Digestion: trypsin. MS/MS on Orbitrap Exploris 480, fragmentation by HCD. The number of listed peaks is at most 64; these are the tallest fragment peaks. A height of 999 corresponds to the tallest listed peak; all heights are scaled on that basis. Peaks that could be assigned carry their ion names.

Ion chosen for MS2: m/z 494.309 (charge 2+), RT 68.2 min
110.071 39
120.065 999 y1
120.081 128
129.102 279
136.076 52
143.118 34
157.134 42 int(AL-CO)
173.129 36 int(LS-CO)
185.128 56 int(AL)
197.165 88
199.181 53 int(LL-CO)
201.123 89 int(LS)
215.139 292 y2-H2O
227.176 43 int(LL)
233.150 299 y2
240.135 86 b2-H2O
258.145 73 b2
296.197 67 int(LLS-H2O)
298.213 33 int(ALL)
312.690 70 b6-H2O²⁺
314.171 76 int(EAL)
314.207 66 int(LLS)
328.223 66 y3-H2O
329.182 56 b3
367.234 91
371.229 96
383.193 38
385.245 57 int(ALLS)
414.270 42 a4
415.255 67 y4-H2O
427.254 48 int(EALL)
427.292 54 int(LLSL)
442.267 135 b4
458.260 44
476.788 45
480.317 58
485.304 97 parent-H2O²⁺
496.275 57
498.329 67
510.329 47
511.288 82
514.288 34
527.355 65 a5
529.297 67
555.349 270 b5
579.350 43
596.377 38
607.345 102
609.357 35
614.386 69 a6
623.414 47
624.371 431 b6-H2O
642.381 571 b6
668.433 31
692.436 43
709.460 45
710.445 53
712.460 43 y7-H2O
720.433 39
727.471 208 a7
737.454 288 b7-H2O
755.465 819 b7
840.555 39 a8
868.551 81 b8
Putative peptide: KEALLSLLT
Confidence in the match: 99%
Molecular formula: C45H82N10O14; Calculated monoisotopic mass: 986.6012 Da; Bond coverage: 7 of 8; Termini: one end was not made by the enzyme